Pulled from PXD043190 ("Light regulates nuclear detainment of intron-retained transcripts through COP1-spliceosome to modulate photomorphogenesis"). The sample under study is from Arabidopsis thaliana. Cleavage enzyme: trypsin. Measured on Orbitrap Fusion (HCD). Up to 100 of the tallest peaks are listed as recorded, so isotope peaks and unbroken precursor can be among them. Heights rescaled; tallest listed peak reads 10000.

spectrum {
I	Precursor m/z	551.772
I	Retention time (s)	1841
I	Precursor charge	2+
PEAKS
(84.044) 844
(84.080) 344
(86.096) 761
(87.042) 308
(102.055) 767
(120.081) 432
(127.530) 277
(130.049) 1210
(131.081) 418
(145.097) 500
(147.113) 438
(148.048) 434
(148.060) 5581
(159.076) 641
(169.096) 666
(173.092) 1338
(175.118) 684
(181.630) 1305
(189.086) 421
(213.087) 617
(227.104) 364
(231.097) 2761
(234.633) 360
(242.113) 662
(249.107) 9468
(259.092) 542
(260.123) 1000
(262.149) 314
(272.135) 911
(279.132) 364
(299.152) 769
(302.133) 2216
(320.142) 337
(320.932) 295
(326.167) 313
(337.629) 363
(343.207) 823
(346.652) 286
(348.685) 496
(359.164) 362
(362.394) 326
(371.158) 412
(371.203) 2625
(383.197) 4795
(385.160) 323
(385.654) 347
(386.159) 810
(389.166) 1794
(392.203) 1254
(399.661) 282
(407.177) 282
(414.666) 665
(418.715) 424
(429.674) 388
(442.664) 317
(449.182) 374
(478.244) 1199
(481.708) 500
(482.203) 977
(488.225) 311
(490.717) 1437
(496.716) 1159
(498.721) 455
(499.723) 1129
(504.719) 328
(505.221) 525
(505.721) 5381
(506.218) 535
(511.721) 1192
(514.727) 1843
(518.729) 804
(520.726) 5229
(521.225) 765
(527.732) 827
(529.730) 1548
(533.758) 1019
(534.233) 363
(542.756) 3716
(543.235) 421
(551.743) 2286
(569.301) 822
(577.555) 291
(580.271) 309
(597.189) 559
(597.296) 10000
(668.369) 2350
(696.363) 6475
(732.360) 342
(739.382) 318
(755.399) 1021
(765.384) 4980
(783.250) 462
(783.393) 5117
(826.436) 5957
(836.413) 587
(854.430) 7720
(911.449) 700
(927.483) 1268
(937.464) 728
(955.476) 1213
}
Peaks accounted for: 597.296 = b5; 249.107 = y2; 854.430 = b8; 696.363 = b6; 826.436 = a8; 148.060 = y1; 783.393 = b7; 765.384 = b7-H2O; 383.197 = b7-H2O^2+; 542.756 = p-H2O^2+; 231.097 = y2-H2O; 371.203 = b3; 668.369 = a6; 302.133 = y3-H2O; 389.166 = y4-H2O; 173.092 = AT internal; 927.483 = a9; 392.203 = b7^2+; 955.476 = b9; 130.049 = y1-H2O; 478.244 = b9^2+; 755.399 = a7; 260.123 = SAT internal; 272.135 = b2; 84.044 = imm. E-H2O; 343.207 = a3; 569.301 = a5; 299.152 = b5^2+; 102.055 = imm. E; 937.464 = b9-H2O; 242.113 = SAT-H2O internal; 159.076 = SA internal; 836.413 = b8-H2O; 145.097 = AT-CO internal; 348.685 = b6^2+; 418.715 = b8-H2O^2+; 131.081 = SA-CO internal; 227.104 = PE internal; 320.142 = y3; 326.167 = VPE internal; 488.225 = y5-H2O; 580.271 = b5-NH3; 407.177 = y4
Best hit: RDVPEVSATE
P(correct): 99%
Modifications: none
Formula: C45H75N13O19
Theoretical neutral mass: 1101.5302 Da
Share of listed intensity explained: 68%
Bond coverage: 7 of 9
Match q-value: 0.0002
Specificity: one end was not made by the enzyme
Order taken from the database: R1-D2, P4-E5